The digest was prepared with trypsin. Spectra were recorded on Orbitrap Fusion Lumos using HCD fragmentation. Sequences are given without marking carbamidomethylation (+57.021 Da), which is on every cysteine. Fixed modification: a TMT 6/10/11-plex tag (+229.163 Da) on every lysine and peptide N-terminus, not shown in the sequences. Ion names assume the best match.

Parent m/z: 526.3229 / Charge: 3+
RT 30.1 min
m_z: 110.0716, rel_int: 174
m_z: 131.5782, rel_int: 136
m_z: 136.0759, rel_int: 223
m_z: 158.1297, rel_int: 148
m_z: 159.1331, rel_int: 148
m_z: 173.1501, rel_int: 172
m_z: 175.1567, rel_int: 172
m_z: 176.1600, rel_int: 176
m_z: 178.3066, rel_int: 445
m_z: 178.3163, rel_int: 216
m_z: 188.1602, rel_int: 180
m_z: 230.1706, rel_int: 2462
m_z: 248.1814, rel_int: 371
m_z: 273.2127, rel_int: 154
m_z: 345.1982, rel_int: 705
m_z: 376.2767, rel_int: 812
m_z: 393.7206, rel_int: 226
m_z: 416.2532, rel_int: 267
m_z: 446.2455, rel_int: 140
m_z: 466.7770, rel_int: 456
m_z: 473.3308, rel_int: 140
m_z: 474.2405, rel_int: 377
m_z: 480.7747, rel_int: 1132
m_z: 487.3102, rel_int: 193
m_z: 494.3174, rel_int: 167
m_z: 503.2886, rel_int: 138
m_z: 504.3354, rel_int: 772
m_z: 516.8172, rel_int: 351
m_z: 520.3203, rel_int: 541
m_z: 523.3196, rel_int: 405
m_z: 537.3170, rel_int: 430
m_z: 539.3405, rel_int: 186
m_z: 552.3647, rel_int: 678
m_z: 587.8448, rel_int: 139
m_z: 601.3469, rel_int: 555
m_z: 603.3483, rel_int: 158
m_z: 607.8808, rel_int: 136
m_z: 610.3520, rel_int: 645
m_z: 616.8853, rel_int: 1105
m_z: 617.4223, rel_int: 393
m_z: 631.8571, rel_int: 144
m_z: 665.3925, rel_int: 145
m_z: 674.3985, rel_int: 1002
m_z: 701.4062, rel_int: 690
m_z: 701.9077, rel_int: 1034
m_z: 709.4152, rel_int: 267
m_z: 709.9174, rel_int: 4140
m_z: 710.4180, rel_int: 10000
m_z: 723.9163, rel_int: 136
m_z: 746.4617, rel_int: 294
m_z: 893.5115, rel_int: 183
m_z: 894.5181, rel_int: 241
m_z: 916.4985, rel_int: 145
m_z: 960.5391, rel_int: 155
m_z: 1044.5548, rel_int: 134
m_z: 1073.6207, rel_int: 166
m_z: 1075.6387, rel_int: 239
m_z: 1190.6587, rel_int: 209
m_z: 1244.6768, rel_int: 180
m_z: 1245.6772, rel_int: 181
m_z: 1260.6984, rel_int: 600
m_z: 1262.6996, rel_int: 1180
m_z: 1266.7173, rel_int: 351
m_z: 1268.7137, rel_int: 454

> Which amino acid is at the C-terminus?
Lysine [K].

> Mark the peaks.
376.28 y1, 504.34 y2, 617.42 y3, 746.46 y4, 552.36 y5++, 616.89 y6++, 345.20 b1, 474.24 b2, 416.25 b3++, 960.54 b4, 480.77 b4++, 1073.62 b5, 537.32 b5++, 601.35 b6++, 487.31 y2-NH3, 607.88 y6-H2O++, 446.25 a2, 520.32 prec-H2O+++, 230.17 tag ion

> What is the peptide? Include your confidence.
DEKEIQK
Conf.: 99%
Alternative assignments: none in contention

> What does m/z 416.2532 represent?
The peak at m/z 416.2532 is assigned to b3++, which represents the first 3 residues (DEK), charge 2+.

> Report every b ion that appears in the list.
b1, b2, b3, b4, b5 and b6.

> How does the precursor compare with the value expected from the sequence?
Taking 526.3220 as the calculated m/z, the error equals +1.8 ppm.

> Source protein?
Protein HHL1, chloroplastic (HHL1, Q8LDL0), residues 138 to 144 (other genes whose proteins hold it: 2).